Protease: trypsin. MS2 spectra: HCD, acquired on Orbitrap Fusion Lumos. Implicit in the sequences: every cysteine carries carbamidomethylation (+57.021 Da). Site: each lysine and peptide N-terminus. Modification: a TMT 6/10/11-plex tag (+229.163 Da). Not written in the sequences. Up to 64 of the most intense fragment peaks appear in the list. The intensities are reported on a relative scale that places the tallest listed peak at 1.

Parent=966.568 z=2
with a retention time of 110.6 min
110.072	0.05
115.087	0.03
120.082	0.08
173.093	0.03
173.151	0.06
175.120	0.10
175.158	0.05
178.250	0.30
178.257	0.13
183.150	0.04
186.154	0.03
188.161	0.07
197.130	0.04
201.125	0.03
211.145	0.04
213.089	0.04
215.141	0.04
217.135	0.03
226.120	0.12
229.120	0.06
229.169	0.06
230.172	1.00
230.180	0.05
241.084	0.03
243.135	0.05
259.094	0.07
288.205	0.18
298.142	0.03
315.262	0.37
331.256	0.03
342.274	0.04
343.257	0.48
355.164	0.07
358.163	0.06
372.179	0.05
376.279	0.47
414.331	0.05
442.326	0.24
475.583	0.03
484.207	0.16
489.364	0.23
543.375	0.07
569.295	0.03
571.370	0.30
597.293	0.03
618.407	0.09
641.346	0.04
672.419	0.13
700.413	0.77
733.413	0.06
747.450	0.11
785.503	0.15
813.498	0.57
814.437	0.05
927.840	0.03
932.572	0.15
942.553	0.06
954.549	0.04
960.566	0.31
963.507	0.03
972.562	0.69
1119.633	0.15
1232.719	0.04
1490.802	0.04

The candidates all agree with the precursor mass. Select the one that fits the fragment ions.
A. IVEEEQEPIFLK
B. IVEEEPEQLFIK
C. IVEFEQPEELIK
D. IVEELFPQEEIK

Option: D; peptide: IVEELFPQEEIK.

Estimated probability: 0.99
Marked peaks: 120.082 [immonium F], 201.125 [int. VE-28], 215.141 [int. EL-28], 226.120 [int. PQ], 229.120 [int. VE], 230.172 [cleaved tag], 241.084 [int. EE-18], 243.135 [int. EL], 259.094 [int. EE], 315.262 [a1], 343.257 [b1], 355.164 [int. PQE], 358.163 [int. VEE], 372.179 [int. EEL], 376.279 [y1], 414.331 [a2], 442.326 [b2], 484.207 [int. PQEE], 489.364 [y2], 543.375 [a3], 571.370 [b3], 597.293 [int. PQEEI], 618.407 [y3], 672.419 [a4], 700.413 [b4], 747.450 [y4], 785.503 [a5], 813.498 [b5], 932.572 [a6], 942.553 [b6-18], 954.549 [y6-18], 960.566 [b6], 972.562 [y6], 1119.633 [y7], 1232.719 [y8], 1490.802 [y10]